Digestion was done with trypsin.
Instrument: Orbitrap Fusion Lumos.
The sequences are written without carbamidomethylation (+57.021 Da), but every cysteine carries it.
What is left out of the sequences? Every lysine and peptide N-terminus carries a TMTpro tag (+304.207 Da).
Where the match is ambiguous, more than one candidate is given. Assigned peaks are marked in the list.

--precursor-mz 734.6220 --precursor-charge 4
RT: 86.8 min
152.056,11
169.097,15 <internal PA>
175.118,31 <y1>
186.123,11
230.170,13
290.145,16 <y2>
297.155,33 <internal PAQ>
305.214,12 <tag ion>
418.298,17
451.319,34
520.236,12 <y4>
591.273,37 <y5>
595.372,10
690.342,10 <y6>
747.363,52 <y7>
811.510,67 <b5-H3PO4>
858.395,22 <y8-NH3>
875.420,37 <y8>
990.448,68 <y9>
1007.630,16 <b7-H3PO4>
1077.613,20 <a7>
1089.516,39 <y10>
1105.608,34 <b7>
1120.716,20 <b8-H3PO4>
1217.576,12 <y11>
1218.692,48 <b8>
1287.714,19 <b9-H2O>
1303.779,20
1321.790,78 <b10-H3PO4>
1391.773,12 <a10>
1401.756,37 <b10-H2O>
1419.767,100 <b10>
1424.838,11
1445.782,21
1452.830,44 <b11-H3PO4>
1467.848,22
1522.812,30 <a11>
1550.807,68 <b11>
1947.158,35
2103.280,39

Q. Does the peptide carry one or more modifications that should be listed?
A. The answer is yes: phosphorylation on S5.

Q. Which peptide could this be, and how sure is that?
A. {"RLPAS(+79.97)PVISNMPAQVDQGVATEDR": "99%"}

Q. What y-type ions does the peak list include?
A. y1, y2, y4, y5, y6, y7, y8, y9, y10 and y11.

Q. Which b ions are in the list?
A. b7, b8, b10 and b11.

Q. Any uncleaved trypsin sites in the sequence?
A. Cleavage was missed after R1, for a total of 1.